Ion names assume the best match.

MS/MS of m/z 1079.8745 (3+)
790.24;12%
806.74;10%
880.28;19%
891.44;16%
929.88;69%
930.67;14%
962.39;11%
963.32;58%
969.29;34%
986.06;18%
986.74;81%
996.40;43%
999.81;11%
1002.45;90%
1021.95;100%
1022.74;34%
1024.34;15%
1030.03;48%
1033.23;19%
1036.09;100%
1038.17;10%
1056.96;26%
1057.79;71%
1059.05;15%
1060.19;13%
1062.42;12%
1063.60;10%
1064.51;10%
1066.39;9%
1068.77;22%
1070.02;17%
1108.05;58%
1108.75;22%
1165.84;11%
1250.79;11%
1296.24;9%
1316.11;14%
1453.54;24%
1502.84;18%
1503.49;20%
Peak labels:
  880.28 b14++
  891.44 y8-H2O
  929.88 b15++
  986.06 b16++
  1021.95 b17++
  1024.34 y9
  1056.96 b18++
  1108.05 b19++
Best hit: (tmt)-AQNVPFPVSTLVEFVIAATDC(cam)TGQEVTD
Confidence in the match: 0.60
Neutral mass: 3236.602 Da

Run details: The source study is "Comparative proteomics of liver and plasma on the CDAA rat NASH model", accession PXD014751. The sample originates from Rattus norvegicus. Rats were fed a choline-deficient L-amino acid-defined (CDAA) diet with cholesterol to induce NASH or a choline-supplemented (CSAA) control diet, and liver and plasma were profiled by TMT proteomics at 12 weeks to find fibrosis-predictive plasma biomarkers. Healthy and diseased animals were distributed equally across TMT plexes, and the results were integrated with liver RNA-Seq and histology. Sample conditions: strain: Han Wistar (RjHan:WI); time: 12 weeks on diet; diet: CDAA and CSAA animals mixed in one TMT plex. For digestion, trypsin was used. Spectra from Orbitrap Fusion Lumos, fragmentation method CID. MS2 resolution: low (0.5 m/z tolerance).